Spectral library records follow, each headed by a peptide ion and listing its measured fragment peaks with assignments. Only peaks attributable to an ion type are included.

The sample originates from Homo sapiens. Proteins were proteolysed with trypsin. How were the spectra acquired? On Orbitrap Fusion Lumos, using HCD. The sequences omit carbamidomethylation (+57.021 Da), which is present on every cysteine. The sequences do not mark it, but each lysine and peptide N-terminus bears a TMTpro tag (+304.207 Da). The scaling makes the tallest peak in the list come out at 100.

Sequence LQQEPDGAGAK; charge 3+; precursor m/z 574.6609
185.092	9% = int(PD-CO)
213.087	24% = int(PD)
230.113	3% = int(QE-CO)
240.097	13% = int(QE-H2O)
244.092	2% = int(DGA)
258.108	7% = int(QE)
261.682	3% = y2++
270.108	45% = int(PDG)
305.214	18% = intact tag
341.146	13% = int(PDGA)
390.303	13% = a1
398.167	2% = int(PDGAG)
418.299	84% = b1
451.257	4% = y7-H2O++
451.320	78% = y1
460.262	24% = y7++
469.203	4% = int(PDGAGA)
518.363	6% = a2
522.358	26% = y2
546.357	78% = b2
579.379	93% = y3
646.421	10% = a3
650.416	15% = y4
657.389	3% = b3-NH3
674.416	54% = b3
707.437	32% = y5
775.464	20% = a4
786.432	8% = b4-NH3
803.459	100% = b4
822.465	22% = y6
901.507	8% = y7-H2O
919.517	33% = y7
1015.536	6% = b6
1072.561	5% = b7
Est. probability: 99%

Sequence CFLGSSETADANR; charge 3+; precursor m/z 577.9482
120.081	35% = imm F
145.061	1% = int(GS)
158.092	2% = y1-NH3
175.119	9% = y1
186.087	2% = int(AN)
187.071	1% = int(AD)
189.087	4% = int(SE-CO)
199.071	4% = int(SE-H2O)
217.082	4% = int(SE)
272.135	5% = y2-NH3
288.119	2% = int(TAD)
289.162	3% = y2
300.119	2% = int(SET-H2O)
305.215	3% = intact tag
318.130	2% = int(SET)
343.172	3% = y3-NH3
360.199	36% = y3
423.191	3% = y8-H2O++
437.251	4% = a1
458.199	3% = y4-NH3
465.246	71% = b1
475.226	25% = y4
529.237	2% = y5-NH3
546.263	29% = y5
584.319	18% = a2
612.314	100% = b2
629.300	2% = y6-H2O
630.285	2% = y6-NH3
647.311	50% = y6
697.403	6% = a3
725.398	26% = b3
758.343	9% = y7-H2O
776.353	18% = y7
782.419	25% = b4
841.457	3% = a5
845.374	4% = y8-H2O
851.441	7% = b5-H2O
863.385	16% = y8
869.451	9% = b5
932.405	3% = y9-H2O
938.472	6% = b6-H2O
950.417	10% = y9
956.483	3% = b6
989.427	11% = y10-H2O
1007.438	32% = y10
1085.521	2% = b7
1120.521	1% = y11
Est. probability: 99%

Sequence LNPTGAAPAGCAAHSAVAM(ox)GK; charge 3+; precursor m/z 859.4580
110.071	30% = imm H
226.119	6% = int(PAG)
296.135	5% = int(AHS)
305.214	14% = intact tag
386.149	7% = int(PAGC)
390.303	16% = a1
395.203	5% = int(HSAV)
418.299	49% = b1
451.320	17% = y1
457.186	10% = int(PAGCA)
504.347	9% = a2
508.342	40% = y2
528.224	13% = int(PAGCAA)
528.810	6% = y8-CH4SO++
532.342	69% = b2
560.809	18% = y8++
591.379	23% = y3-CH4SO
596.326	5% = y9++
655.377	14% = y3
662.417	46% = y4-CH4SO
726.415	34% = y4
730.443	13% = b4
761.484	24% = y5-CH4SO
787.463	11% = b5
792.419	13% = y14-CH4SO++
792.919	15% = y14-CH4SO++ isotope
797.411	21% = b14++
797.912	25% = b14++ isotope
824.419	10% = y14++
824.920	15% = y14++ isotope
825.483	19% = y5
831.920	7% = b15-H2O++
832.522	20% = y6-CH4SO
838.125	20% = precursor-CH4SO+++
840.926	27% = b15++
841.428	32% = b15++ isotope
853.789	12% = precursor-NH3+++
867.440	16% = b16-H2O++
867.940	23% = b16-NH3++
876.445	19% = b16++
876.948	29% = b16++ isotope
896.519	22% = y6
901.544	8% = a7
919.554	33% = y7-CH4SO
925.979	21% = b17++
926.480	29% = b17++ isotope
929.538	100% = b7
961.497	8% = b18++
983.552	27% = y7
991.017	11% = y19-CH4SO++
991.518	17% = y19-CH4SO++ isotope
1023.018	7% = y19++
1056.613	13% = y8-CH4SO
1097.628	8% = b9
1120.609	8% = y8
1191.651	5% = y9
1314.682	5% = b11
1385.716	7% = b12
1386.721	7% = b12 isotope
1456.755	23% = b13
1583.830	7% = y14-CH4SO
1584.836	10% = y14-CH4SO isotope
Est. probability: 99%

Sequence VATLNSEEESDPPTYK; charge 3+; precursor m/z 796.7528
136.076	1% = imm Y
167.118	1% = int(PP-CO)
171.112	4% = int(PT-CO)
181.097	1% = int(PT-H2O)
184.071	1% = int(NS-H2O)
185.092	2% = int(DP-CO)
189.087	1% = int(SE-CO)
195.112	1% = int(PP)
199.071	2% = int(SE-H2O)
199.107	3% = int(PT)
202.082	1% = int(NS)
213.087	2% = int(DP)
217.082	3% = int(SE)
228.134	1% = int(LN)
231.097	1% = int(EE-CO)
241.082	6% = int(EE-H2O)
259.092	5% = int(EE)
278.150	3% = int(PPT-H2O)
296.160	4% = int(PPT)
305.214	4% = intact tag
313.114	1% = int(NSE-H2O)
328.114	3% = int(SEE-H2O)
331.125	1% = int(NSE)
346.124	3% = int(SEE)
358.219	1% = y3++
376.288	4% = a1
397.740	1% = y4-H2O++
404.283	16% = b1
406.746	24% = y4++
451.320	20% = y1
455.272	100% = y5++
459.224	2% = int(PPTY)
475.320	15% = b2
548.373	1% = a3
558.357	5% = b3-H2O
576.368	22% = b3
614.384	23% = y2
661.458	3% = a4
671.441	4% = b4-H2O
689.452	23% = b4
697.422	2% = y3-H2O
715.432	19% = y3
775.501	2% = a5
794.474	2% = y4-H2O
803.495	21% = b5
812.484	34% = y4
862.531	1% = a6
872.516	4% = b6-H2O
890.528	8% = b6
909.537	54% = y5
991.575	2% = a7
1001.558	3% = b7-H2O
1002.547	2% = b7-NH3
1019.570	11% = b7
1024.564	2% = y6
1111.596	1% = y7
1120.621	1% = a8
1148.612	8% = b8
1277.657	4% = b9
1364.689	3% = b10
1461.704	3% = b11-H2O
1479.716	15% = b11
Est. probability: 99%